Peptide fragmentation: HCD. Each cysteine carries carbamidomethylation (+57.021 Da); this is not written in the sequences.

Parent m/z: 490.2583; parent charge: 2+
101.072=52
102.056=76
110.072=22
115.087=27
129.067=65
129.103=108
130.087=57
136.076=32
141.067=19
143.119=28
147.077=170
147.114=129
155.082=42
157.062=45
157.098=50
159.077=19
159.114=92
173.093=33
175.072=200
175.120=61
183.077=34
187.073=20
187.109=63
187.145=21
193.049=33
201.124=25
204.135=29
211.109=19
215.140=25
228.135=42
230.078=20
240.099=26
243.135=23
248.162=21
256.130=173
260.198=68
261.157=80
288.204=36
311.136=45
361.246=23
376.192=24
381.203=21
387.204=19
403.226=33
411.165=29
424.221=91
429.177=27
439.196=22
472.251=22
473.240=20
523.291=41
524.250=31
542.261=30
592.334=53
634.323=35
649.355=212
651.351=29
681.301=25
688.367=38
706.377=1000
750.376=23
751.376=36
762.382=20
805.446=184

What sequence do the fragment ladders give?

The 2+ precursor ion, m/z 490.2583, has neutral mass 978.502 Da.

Here is the y series, read from the C-terminus and starting from water plus a proton (19.018):
y1 147.114: +128.096 = K
y2 260.198: +113.084 = L/I
y3 361.246: +101.048 = T
y(n) 592.334: +231.088 = a gap that this step does not resolve
y(n) 649.355: +57.021 = G
y(n) 706.377: +57.022 = G
y(n) 805.446: +99.069 = V
From the last y ion to the intact peptide (MH+): 174.06 = maybe S + S

Reading, N- to C-terminus: <gap 174.06>VGG<gap 231.088>TLK (unresolved stretches are given as masses). L stands for leucine or isoleucine, which have the same mass.

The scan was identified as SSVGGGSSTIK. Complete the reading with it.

174.06 = SS (calculated 174.064)
231.088 = GSS (calculated 231.086)
Peptide mass: 978.498 Da (calculated).

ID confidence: 0.99
Matched peaks: y8 = 706.377; y7 = 649.355; b2 = 175.072; y9 = 805.446; b3-H2O = 256.130; a2 = 147.077; y1 = 147.114; y1-H2O = 129.103; internal-SV-CO = 159.114; y2 = 260.198; internal-SV = 187.109; y1-NH3 = 130.087; y6 = 592.334; internal-VG = 157.098; b2-H2O = 157.062; y8-H2O = 688.367; y9^2 = 403.226; internal-TI = 215.140; y3 = 361.246; internal-TI-CO = 187.145